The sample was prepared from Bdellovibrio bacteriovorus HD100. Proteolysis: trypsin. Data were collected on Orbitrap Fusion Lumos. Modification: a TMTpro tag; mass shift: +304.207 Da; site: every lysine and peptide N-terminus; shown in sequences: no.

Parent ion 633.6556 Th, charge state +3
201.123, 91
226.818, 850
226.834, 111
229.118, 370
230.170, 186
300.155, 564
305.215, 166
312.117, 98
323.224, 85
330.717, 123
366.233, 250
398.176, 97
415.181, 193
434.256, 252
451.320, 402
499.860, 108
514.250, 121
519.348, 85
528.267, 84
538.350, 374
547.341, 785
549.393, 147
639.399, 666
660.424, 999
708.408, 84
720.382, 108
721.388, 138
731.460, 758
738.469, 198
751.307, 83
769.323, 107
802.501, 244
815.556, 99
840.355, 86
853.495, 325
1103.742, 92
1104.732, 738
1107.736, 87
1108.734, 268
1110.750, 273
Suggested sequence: ELLAAQEAEQNNQH [0.99]
Molecular formula: C73[13C]7H128N22[15N]2O29
Intensity explained: 34%
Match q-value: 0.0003
Protein match: Dual-specificity RNA methyltransferase RlmN (rlmN, Q6MPV7)
Precursor neutral mass: 1897.945 Da
Stretches of unproven order: Q6-E7, E9-N11, N12-H14
Matched peaks: b3 at 660.424; b2 at 547.341; b4 at 731.460; b1 at 434.256; b5 at 802.501; intact tag at 305.215; y6 at 769.323; y3 at 398.176; y7 at 840.355; a2 at 519.348; y6-H2O at 751.307